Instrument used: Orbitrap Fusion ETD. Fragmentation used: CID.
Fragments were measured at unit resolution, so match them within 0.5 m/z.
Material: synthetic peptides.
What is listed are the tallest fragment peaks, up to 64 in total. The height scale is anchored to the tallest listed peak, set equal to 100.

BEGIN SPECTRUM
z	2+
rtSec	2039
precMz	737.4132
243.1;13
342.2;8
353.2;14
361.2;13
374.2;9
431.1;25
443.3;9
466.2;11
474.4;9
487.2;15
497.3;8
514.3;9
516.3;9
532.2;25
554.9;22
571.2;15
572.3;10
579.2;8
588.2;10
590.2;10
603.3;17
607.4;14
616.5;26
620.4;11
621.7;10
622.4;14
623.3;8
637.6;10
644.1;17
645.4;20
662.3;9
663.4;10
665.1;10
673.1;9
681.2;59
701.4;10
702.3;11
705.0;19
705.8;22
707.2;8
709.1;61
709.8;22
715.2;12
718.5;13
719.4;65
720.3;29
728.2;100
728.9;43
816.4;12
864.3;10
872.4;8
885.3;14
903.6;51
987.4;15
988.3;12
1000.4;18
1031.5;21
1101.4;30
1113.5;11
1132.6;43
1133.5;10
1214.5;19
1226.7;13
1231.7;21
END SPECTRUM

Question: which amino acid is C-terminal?
The residue is lysine (K).

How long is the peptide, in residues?
13 residues.

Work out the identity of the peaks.
y3 +ITK (361.2) | y4 +I (474.4) | y5 +E (603.3) | y6 +V (702.3) | y7 +N (816.4) | y8 +S (903.6) | y9 +Q (1031.5) | y9++ (516.3) | y10 +T (1132.6) | y11 +V (1231.7) | y11++ (616.5) | y12++ +E (681.2) | b2 +LE (243.1) | b3 +V (342.2) | b4 +T (443.3) | b5 +Q (571.2) | b9 (1000.4) | b10 +I (1113.5) | b11 +I (1226.7) | parent-H2O++ (728.2) | y10 13C (1133.5)

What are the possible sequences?
1) LEVTQSNVEIITK, secure

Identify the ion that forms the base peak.
m/z 728.2 is parent-H2O++: the whole peptide after loss of water.

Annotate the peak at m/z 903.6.
You are looking at y8 at m/z 903.6, which corresponds to the last 8 residues (SNVEIITK), charge 1+.

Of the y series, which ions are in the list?
y3, y4, y5, y6, y7, y8, y9, y10, y11 and y12.